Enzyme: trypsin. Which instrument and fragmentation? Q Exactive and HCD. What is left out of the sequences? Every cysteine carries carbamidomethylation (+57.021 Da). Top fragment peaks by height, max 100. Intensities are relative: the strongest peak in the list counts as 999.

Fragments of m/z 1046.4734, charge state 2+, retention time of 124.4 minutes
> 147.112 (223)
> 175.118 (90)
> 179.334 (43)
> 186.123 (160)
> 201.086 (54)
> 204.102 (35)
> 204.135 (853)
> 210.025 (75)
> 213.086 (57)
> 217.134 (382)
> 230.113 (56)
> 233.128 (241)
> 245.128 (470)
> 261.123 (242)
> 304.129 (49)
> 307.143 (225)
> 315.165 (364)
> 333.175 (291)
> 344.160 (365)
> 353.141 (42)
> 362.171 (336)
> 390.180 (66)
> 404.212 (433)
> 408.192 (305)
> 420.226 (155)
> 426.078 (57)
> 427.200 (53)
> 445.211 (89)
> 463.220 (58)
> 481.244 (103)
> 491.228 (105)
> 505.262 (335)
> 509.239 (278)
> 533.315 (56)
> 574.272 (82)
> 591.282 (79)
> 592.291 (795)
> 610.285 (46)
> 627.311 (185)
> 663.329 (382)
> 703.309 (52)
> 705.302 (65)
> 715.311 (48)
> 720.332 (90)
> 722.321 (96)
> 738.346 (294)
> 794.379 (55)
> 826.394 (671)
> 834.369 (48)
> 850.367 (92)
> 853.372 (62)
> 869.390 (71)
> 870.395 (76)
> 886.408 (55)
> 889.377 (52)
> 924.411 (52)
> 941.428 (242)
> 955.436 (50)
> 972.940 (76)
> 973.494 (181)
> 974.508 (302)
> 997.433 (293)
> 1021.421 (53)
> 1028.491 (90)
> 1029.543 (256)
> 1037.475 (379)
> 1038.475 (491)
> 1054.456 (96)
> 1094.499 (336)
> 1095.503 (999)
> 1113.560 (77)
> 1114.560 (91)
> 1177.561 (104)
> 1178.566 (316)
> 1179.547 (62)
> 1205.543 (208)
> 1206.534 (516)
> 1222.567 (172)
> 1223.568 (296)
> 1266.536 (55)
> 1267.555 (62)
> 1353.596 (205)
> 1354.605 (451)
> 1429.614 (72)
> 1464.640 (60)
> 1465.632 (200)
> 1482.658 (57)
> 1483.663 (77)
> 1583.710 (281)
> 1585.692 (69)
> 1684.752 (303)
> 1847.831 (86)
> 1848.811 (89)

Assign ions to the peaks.
147.11 [y1], 204.14 [y2], 333.18 [y3], 404.21 [y4], 505.26 [y5], 592.29 [y6], 663.33 [y7], 826.39 [y8], 941.43 [y9], 1038.48 [y10], 1095.50 [y11], 1223.57 [y12], 1354.61 [y13], 1482.66 [y14], 1583.71 [y15], 1684.75 [y16], 1847.83 [y17], 924.41 [y17++], 972.94 [y18++], 245.13 [b2], 408.19 [b3], 509.24 [b4], 610.29 [b5], 738.35 [b6], 869.39 [b7], 997.43 [b8], 1054.46 [b9], 1266.54 [b11], 1429.61 [b12], 186.12 [y2-H2O], 315.17 [y3-H2O], 574.27 [y6-H2O], 1205.54 [y12-H2O], 1206.53 [y12-NH3], 1464.64 [y14-H2O], 1465.63 [y14-NH3], 834.37 [y16-NH3++], 390.18 [b3-H2O], 491.23 [b4-H2O], 720.33 [b6-H2O], 217.13 [a2], 481.24 [a4], 1037.48 [prec-H2O++], 201.09 [int(AE)], 213.09 [int(PN(deam))], 230.11 [int(TQ)], 233.13 [int(PY-CO)], 261.12 [int(PY)], 344.16 [int(PYT-H2O)], 362.17 [int(PYT)], 463.22 [int(PYTT)], 591.28 [int(PYTTQ)], 722.32 [int(PYTTQM)], 870.40 [b7 13C], 1483.66 [y14 13C]

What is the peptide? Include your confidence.
FPYTTQMQGPN(deam)YASTAEGK
Assignment confidence: high